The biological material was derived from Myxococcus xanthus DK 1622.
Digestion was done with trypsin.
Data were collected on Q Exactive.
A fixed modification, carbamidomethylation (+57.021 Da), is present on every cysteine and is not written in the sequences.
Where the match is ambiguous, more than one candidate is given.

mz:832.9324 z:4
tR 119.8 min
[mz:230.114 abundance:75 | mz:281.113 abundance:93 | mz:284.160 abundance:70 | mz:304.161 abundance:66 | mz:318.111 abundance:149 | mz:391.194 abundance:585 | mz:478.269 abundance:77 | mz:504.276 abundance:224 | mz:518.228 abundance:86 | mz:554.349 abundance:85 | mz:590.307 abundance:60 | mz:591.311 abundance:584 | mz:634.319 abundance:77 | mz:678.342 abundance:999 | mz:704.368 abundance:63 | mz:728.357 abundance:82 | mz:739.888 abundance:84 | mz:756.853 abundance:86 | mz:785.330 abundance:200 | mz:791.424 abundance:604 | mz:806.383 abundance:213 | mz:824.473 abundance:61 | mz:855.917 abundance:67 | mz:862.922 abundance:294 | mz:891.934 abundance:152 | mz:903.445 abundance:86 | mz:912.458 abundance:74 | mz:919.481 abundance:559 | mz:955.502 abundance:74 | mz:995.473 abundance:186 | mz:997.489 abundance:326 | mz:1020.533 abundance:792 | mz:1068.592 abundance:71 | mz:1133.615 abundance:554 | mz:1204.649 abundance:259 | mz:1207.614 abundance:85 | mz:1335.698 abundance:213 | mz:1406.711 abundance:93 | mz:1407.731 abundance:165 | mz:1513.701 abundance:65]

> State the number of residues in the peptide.
The peptide has 32 residues.

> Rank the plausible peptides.
IVSGGNFHGQPISLAMDVVAMALTQLSSISER (prob. 0.99)

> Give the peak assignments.
304.161 y2 | 391.194 y3 | 504.276 y4 | 591.311 y5 | 678.342 y6 | 791.424 y7 | 919.481 y8 | 1020.533 y9 | 1133.615 y10 | 1204.649 y11 | 1335.698 y12 | 1406.711 y13 | 997.489 b10 | 1207.614 b12 | 1407.731 b14 | 704.368 b14++ | 739.888 b15++ | 862.922 b17++ | 912.458 b18++ | 903.445 b18-H2O++ | 230.114 internal TQ | 318.111 internal AMD

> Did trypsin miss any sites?
There are none.

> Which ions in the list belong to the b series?
b10, b12, b14, b15, b17 and b18.